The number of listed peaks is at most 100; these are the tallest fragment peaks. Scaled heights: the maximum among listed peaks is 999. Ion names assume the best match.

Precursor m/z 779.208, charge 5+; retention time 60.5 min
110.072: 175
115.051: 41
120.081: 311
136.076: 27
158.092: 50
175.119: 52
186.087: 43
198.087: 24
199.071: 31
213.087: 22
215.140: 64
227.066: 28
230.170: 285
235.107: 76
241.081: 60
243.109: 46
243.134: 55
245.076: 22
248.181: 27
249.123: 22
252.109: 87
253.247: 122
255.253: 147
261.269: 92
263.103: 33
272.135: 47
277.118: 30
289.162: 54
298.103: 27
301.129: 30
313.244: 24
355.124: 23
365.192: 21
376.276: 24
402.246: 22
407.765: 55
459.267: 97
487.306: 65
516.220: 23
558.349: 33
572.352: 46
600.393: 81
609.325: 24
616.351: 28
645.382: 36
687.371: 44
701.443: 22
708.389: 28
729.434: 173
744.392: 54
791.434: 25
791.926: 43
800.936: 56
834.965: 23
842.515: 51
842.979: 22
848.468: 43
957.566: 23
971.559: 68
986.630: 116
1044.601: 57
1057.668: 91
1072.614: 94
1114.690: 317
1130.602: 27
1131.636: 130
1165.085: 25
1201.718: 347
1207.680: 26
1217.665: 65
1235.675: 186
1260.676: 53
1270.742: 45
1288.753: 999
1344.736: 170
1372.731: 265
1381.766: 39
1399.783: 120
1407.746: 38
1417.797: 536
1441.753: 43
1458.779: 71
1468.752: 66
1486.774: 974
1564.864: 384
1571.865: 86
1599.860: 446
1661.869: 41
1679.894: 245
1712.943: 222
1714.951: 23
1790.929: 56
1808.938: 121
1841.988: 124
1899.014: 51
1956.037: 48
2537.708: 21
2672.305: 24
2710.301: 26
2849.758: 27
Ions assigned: 110.072 = Imm-H; 115.051 = internal GG; 120.081 = Imm-F; 136.076 = Imm-Y; 158.092 = y1-NH3; 175.119 = y1; 186.087 = internal GQ; 215.140 = a2; 227.066 = internal ED-H2O; 230.170 = intact tag; 235.107 = internal DF-CO; 243.109 = internal GGQ; 243.134 = b2; 245.076 = internal ED; 249.123 = internal FE-CO; 252.109 = internal HN; 263.103 = internal DF; 272.135 = y3-NH3; 277.118 = internal FE; 289.162 = y3; 301.129 = internal YH; 365.192 = internal HNL; 402.246 = y4; 459.267 = y5; 487.306 = internal EK[+229.1629]; 516.220 = internal TYHN; 572.352 = y6; 600.393 = b3; 616.351 = internal EK[+229.1629]E; 701.443 = a4; 729.434 = b4; 791.434 = b11-H2O(2+); 791.926 = b11-NH3(2+); 842.515 = b5; 848.468 = b12-NH3(2+); 971.559 = b6; 986.630 = y8; 1057.668 = y9; 1072.614 = b7; 1114.690 = y10; 1201.718 = y11; 1207.680 = a8; 1217.665 = b8-H2O; 1235.675 = b8; 1270.742 = y12-H2O; 1288.753 = y12; 1344.736 = a9; 1372.731 = b9; 1399.783 = y13-H2O; 1417.797 = y13; 1458.779 = a10; 1468.752 = b10-H2O; 1486.774 = b10; 1564.864 = y14; 1571.865 = a11; 1599.860 = b11; 1661.869 = y15-H2O; 1679.894 = y15; 1712.943 = b12; 1790.929 = y16-H2O; 1808.938 = y16; 1841.988 = b13; 1899.014 = b14; 1956.037 = b15
Potential peptides:
1. LEK[+229.1629]EIETYHNLLEGGQEDFESSGAGK[+229.1629]IGLGGR, probability 99%
Formula: C164[13C]8H273N43[15N]2O57
Monoisotopic mass: 3891.0056 Da
Intensity explained: 85%
Backbone bonds with an ion: 28 of 31
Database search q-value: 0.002
Protein: Keratin, type I cytoskeletal 9 (KRT9, P35527)
Protein's organism: Homo sapiens
Order taken from the database: L1-E2, G25-K26

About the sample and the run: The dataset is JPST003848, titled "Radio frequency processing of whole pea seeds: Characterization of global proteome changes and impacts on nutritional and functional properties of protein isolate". This sample is of Lathyrus oleraceus subsp. oleraceus origin. Conditions of this sample: material: seed protein isolate. Proteins were cut into peptides with trypsin. Source instrument: Q Exactive.